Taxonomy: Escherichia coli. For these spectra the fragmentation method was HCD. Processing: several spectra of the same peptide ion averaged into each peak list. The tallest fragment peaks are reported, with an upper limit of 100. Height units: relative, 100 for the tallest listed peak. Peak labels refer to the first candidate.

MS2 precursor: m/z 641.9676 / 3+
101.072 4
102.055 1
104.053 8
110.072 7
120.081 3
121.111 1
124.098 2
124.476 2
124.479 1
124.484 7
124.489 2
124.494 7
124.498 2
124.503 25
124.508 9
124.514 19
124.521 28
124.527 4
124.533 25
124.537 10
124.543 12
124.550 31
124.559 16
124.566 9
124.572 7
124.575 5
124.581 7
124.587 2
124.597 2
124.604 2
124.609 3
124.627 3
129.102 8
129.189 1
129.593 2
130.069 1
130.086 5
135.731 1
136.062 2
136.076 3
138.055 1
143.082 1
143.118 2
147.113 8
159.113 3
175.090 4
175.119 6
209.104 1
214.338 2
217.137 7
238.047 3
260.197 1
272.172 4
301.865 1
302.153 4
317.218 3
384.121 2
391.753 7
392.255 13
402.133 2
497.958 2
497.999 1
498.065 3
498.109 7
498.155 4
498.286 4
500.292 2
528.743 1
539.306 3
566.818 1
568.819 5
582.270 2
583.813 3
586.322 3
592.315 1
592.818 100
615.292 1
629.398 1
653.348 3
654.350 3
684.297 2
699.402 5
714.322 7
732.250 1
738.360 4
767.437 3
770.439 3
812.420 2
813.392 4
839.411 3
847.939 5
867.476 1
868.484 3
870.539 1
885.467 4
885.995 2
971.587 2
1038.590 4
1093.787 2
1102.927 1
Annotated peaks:
y1 +K: 147.113
y2 +L: 260.197
y3 +G: 317.218
y3 2+: 159.113
y6 +S(+79.97)AE: 684.297
b6: 714.322
b7 +V: 813.392
b9 2+ +QD: 528.743
y1-H2O: 129.102
y1-NH3: 130.086
y6-H3PO4: 586.322
y7-H3PO4: 699.402
y8-H3PO4: 770.439
y9-H3PO4: 885.467
y15-H3PO4 2+: 812.420
y16-H3PO4 2+: 847.939
a2: 175.090
imm. Q: 101.072
imm. E: 102.055
imm. M: 104.053
Ranking:
1. MAERPEVQDALS(+79.97)AEGLK (confidence 90%)
Modified residues: phosphorylation on S12 | Elemental formula: C77H131N22O31PS | Backbone bonds with an ion: 7 of 16 | Protein: Glutathione S-transferase GstA (gstA, P0A9D2) | Residues: 185-201 | Residues whose order the peaks leave open: M1-E6, Q8-D9, A10-L11, S12-E14